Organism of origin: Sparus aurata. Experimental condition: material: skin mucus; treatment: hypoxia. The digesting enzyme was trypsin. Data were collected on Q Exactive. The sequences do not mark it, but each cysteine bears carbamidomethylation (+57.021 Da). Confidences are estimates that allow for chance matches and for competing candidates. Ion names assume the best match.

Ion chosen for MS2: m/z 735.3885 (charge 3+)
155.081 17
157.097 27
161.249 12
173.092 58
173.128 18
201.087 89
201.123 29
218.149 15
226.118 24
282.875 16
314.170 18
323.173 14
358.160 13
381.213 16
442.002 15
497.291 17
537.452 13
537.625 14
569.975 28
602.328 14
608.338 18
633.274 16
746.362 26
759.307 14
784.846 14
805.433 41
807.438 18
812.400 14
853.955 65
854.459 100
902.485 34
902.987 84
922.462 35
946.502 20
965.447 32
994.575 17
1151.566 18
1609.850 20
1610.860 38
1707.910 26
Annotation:
a2	173.09
b2	201.09
y2-NH3	201.12
y2	218.15
b3	314.17
internal PPQ	323.17
internal IDE	358.16
y3	381.21
y8^2+	497.29
y13^2+	805.43
y14^2+	853.96
y14^2+ M+1	854.46
y15^2+	902.49
Candidate sequences: {"AELSPPPQYIDERLTLYAK": 0.99}
Intensity explained: 46%
Cleavages seen: 8 of 18
Protein match: threonine--tRNA ligase (TARS1, A0A671XGP8)
Protein's organism: Sparus aurata
Order not fixed by the main ion series: A1-E2, P7-D11, E12-L16, A18-K19